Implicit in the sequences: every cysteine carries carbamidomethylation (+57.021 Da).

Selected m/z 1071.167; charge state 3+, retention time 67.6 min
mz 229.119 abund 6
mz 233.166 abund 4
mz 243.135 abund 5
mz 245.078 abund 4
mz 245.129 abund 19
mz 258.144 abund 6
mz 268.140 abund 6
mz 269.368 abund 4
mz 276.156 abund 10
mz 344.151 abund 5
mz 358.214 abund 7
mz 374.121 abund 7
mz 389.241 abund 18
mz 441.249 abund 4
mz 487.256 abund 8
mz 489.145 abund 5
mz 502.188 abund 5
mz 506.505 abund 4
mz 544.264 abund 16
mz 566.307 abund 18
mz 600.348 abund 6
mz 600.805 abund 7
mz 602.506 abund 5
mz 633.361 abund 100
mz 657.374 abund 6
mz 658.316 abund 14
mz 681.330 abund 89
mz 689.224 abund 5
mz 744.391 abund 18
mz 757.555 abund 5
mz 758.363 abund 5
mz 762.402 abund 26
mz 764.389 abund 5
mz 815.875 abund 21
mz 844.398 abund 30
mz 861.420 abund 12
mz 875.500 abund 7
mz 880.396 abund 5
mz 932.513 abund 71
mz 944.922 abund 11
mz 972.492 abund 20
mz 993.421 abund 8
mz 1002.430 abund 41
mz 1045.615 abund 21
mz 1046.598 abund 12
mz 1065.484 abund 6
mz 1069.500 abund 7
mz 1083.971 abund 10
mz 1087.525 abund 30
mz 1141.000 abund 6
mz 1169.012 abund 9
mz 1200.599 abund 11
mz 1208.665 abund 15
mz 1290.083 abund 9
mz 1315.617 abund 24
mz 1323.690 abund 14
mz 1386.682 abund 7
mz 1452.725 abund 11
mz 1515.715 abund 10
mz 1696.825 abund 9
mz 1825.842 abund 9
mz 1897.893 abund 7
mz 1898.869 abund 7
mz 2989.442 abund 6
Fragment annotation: y2 at 276.16; y3 at 389.24; y5 at 633.36; y6 at 762.40; y7 at 875.50; y8 at 932.51; y10 at 1208.67; y11 at 1323.69; y12 at 1452.73; y14 at 1696.83; y15 at 1825.84; b2 at 268.14; b5 at 566.31; b6 at 681.33; b7 at 844.40; b8 at 972.49; b9 at 1087.53; b9++ at 544.26; b10 at 1200.60; b10++ at 600.81; b11 at 1315.62; b11++ at 658.32; b12 at 1386.68; b13 at 1515.72; b13++ at 758.36; b14++ at 815.88; b15++ at 880.40; b16++ at 944.92; b17++ at 1002.43; b18++ at 1083.97; b20++ at 1169.01; b22++ at 1290.08; y2-H2O at 258.14; y6-H2O at 744.39; b9-H2O at 1069.50; b17-H2O++ at 993.42; precursor-NH3+++ at 1065.48; int LD at 229.12; int IE at 243.14; int ED at 245.08; int PF at 245.13; int PFI at 358.21; int EDE at 374.12; int IEPF at 487.26; int DEED at 489.15
Candidate peptides:
* [Gln->pyro-Glu]-QRQGLDYKDIDAEDEEDYLGIEPFIEK (0.99)
Molecular formula: C142H211N33O52
Share of listed intensity explained: 86%
Bonds covered: 21 of 26
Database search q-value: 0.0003
Observed mass: 3210.479 Da

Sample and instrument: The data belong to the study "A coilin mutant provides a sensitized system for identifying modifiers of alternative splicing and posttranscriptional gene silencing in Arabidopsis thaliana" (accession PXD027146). Source species: Arabidopsis thaliana. Peptides were generated by digestion with trypsin. MS instrument: Q Exactive | fragmentation: HCD.